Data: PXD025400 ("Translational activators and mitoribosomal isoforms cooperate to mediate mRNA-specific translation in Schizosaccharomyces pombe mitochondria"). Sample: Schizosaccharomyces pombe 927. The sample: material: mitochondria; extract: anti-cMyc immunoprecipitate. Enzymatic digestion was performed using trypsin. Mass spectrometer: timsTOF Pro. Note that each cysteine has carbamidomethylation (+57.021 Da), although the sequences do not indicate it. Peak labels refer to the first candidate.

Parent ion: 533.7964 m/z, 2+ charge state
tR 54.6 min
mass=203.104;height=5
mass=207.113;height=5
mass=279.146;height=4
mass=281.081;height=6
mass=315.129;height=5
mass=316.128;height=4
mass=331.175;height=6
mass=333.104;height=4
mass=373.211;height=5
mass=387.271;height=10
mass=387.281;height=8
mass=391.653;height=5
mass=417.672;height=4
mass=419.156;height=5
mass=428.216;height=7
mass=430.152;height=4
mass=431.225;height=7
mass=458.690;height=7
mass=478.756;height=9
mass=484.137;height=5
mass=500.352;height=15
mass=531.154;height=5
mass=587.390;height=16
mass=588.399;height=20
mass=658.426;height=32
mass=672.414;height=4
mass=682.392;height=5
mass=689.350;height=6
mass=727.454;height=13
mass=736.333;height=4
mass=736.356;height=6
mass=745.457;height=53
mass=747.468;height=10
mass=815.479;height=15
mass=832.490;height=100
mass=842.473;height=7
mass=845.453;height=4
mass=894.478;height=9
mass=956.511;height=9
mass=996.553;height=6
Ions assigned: 387.27: y3+; 500.35: y4+; 587.39: y5+; 658.43: y6+; 745.46: y7+; 832.49: y8+; 727.45: y7-H2O+; 207.11: a2+
Rank 1: AYSSASIVLR
Reliability: confident, 99%
Mods: none; Elemental formula: C47H79N13O15; Precursor mass error: -3.4 ppm; Bonds covered: 6 of 9; From protein: T-complex protein 1 subunit alpha (cct1, O94501); Species: Schizosaccharomyces pombe; Measured neutral mass: 1065.578 Da; Residues the ladder does not order: A1-Y2, V8-R10